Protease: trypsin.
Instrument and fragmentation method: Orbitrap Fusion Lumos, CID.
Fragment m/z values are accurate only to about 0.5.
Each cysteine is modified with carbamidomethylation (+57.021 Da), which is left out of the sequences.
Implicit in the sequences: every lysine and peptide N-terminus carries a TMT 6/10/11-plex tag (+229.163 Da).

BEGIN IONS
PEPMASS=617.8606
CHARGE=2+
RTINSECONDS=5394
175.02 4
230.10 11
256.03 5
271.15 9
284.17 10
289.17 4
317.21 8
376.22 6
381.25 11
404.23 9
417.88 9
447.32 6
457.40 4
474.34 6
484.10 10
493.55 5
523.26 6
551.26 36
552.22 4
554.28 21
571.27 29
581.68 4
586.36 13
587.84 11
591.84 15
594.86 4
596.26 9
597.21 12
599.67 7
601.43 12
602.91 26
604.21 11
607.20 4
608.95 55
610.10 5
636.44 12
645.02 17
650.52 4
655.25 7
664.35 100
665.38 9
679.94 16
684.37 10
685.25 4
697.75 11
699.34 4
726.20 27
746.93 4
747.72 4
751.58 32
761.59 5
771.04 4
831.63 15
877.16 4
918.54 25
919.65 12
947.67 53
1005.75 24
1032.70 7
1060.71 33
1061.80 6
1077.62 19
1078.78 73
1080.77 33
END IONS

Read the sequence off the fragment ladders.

The precursor's neutral mass is 1233.707 Da, given m/z 617.8606 and charge 2+.

Starting from water plus a proton (19.018), the y series reads from the C-terminus:
y1 175.02: +156.00 = R
y3 474.34: +299.32 = possibly L/I + W (order not shown)
y4 571.27: +96.93 = P
y5 684.37: +113.10 = L/I
y6 831.63: +147.26 = F
y7 918.54: +86.91 = S
Last y ion to MH+: 316.17 = S with the terminal +229.16

Reading the b ions from the N-terminus, with a proton (1.007) as the start:
b1 317.21: +316.20 = S with the terminal +229.16
b2 404.23: +87.02 = S
b3 551.26: +147.03 = F
b4 664.35: +113.09 = L/I
b5 761.59: +97.24 = P
b6 947.67: +186.08 = W
b7 1060.71: +113.04 = L/I
Subtracting water and the last b ion from MH+: 155.99 = R

Answer: the peptide is SSFLPWIR, with calculated mass 1233.707 Da. The masses do not tell L from I, so that choice is not read from the ladders.

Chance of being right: 0.99
Ion assignments:
y_1: 175.02
y_2-NH3: 271.15
a_1: 289.17
b_1: 317.21
a_2: 376.22
b_2: 404.23
y_3-NH3: 457.40
y_3: 474.34
a_3: 523.26
b_3: 551.26
b_3 13C: 552.22
y_4-NH3: 554.28
y_4: 571.27
prec-H2O++: 608.95
a_4: 636.44
b_4: 664.35
b_4 13C: 665.38
y_5: 684.37
y_5 13C: 685.25
b_5: 761.59
y_6: 831.63
y_7: 918.54
y_7 13C: 919.65
b_6: 947.67
a_7: 1032.70
b_7: 1060.71
b_7 13C: 1061.80